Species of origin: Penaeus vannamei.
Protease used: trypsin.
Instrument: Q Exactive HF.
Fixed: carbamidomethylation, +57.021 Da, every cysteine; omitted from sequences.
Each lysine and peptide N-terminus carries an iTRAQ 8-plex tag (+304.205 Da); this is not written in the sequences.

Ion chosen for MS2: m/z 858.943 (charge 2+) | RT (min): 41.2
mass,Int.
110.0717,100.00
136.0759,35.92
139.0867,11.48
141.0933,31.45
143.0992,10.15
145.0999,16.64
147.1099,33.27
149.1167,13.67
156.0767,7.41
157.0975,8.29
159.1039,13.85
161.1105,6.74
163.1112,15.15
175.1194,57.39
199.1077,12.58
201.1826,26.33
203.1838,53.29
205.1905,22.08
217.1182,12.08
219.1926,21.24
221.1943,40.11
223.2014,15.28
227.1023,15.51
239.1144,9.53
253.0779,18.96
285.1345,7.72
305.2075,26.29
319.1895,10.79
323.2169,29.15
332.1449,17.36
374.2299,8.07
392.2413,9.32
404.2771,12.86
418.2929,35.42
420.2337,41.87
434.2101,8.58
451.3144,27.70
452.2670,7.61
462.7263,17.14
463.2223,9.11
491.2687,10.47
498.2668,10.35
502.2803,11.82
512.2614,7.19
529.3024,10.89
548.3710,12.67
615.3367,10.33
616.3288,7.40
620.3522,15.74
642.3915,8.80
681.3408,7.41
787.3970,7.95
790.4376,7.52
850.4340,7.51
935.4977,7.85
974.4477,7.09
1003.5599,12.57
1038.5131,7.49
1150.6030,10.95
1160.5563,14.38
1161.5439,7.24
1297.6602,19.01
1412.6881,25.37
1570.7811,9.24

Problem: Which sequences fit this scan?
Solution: DFNTGAQYIIDR - 99%

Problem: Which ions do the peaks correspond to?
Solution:
mz,ion
175.1194,y1
935.4977,y8
1150.6030,y10
1297.6602,y11
420.2337,b1
681.3408,b3
1038.5131,b7
392.2413,a1
850.4340,precursor-NH3^2
136.0759,imm(Y)

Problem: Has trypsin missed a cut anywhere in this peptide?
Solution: Zero.

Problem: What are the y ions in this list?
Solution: y1, y8, y10 and y11.